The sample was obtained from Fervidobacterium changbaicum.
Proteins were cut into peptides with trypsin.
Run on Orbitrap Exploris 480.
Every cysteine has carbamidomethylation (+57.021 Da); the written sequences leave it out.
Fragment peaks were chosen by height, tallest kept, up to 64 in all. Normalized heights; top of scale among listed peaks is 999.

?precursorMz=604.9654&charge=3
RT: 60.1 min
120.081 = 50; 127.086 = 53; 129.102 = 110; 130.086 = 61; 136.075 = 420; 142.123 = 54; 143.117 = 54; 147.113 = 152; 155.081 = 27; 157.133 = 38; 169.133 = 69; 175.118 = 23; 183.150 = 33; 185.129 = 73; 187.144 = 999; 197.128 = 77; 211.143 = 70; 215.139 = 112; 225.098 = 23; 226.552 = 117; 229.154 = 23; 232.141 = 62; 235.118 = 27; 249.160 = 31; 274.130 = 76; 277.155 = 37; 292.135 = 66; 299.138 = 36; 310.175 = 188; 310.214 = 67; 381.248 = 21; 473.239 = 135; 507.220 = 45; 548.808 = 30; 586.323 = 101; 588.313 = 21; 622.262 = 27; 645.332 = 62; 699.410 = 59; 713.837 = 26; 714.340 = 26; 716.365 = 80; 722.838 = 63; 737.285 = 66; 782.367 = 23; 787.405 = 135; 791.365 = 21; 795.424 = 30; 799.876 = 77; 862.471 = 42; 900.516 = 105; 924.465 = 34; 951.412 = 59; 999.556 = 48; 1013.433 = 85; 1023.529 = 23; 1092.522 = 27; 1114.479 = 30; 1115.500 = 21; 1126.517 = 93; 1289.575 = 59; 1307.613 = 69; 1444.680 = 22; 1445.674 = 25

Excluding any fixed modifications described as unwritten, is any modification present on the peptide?
The answer is no.

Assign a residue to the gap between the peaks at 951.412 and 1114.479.
A gap of 163.067 fits tyrosine (Y), residue mass 163.063.

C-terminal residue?
K (lysine).

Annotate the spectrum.
147.11: y1+ +K, 310.18: y2+ +Y, 473.24: y3+ +Y, 586.32: y4+ +L, 699.41: y5+ +L, 862.47: y6+ +Y, 1092.52: y8+ +DD, 1307.61: y10+ +SQ, 1444.68: y11+ +H, 722.84: y11++, 799.88: y13++ +GP, 215.14: b2+ +TI, 951.41: b9+, 1114.48: b10+ +Y, 129.10: y1-H2O+, 130.09: y1-NH3+, 713.84: y11-H2O++, 791.37: y13-NH3++, 197.13: b2-H2O+, 187.14: a2+, 127.09: internal-GP-CO, 155.08: internal-GP, 225.10: internal-HS, 235.12: internal-PH, 249.16: internal-YL-CO, 277.16: internal-YL, 136.08: imm. Y, 714.34: y11-H2O++ 13C, 1445.67: y11+ 13C

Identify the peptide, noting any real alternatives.
1. TIGPHSQDDYLLYYK | secure, 99%

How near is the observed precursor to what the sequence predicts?
Error +0.7 ppm vs. calculated m/z 604.9649.